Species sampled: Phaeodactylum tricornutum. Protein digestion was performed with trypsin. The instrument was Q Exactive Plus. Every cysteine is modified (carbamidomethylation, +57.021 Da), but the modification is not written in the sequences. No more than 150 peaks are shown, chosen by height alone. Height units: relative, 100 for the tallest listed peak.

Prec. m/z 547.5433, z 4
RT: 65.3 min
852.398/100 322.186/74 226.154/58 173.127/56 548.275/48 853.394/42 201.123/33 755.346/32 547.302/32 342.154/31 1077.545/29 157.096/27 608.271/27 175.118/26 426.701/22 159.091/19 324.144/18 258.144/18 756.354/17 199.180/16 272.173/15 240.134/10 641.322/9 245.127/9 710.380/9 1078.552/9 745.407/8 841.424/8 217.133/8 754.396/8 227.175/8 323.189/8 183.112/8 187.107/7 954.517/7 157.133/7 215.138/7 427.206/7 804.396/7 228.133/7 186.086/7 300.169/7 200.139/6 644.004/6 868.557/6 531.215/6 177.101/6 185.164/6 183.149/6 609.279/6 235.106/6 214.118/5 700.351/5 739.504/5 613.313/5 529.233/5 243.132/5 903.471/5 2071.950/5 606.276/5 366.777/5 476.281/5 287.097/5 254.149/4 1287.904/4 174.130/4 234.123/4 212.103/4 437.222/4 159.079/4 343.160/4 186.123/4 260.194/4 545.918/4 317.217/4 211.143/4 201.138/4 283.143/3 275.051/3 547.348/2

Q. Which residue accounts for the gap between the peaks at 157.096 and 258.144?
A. With a residue mass of 101.048, threonine (T) matches the gap of 101.048.

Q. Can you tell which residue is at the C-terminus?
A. Arginine [R].

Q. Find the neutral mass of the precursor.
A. Applying (m/z − 1.00728) × 4 yields 2186.144 Da.

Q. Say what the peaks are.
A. [(157.10, "b2"), (159.09, "imm W"), (173.13, "int. VT-CO"), (174.13, "int. VT-CO 13C"), (175.12, "y1"), (183.11, "int. VT-H2O"), (183.15, "int. LP-CO"), (199.18, "int. LL-CO"), (201.12, "int. VT"), (211.14, "int. LP"), (217.13, "int. PF-CO"), (226.15, "int. PK"), (227.18, "int. LL"), (240.13, "b3-H2O"), (245.13, "int. PF"), (258.14, "b3"), (272.17, "int. WL-CO"), (287.10, "int. GND"), (300.17, "int. WL"), (322.19, "y2"), (323.19, "y2 13C"), (324.14, "int. HW"), (342.15, "int. GFH"), (343.16, "int. GFH 13C"), (426.70, "y7^2+"), (427.21, "y7^2+ 13C"), (531.22, "int. PFGND"), (608.27, "y5"), (609.28, "y5 13C"), (644.00, "y16^3+"), (745.41, "y12^2+"), (755.35, "y6"), (756.35, "y6 13C"), (852.40, "y7"), (853.39, "y7 13C"), (1077.55, "y9"), (1078.55, "y9 13C")]

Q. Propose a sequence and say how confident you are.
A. GVTVGFHWLLPKPFGNDFR (confidence 99%)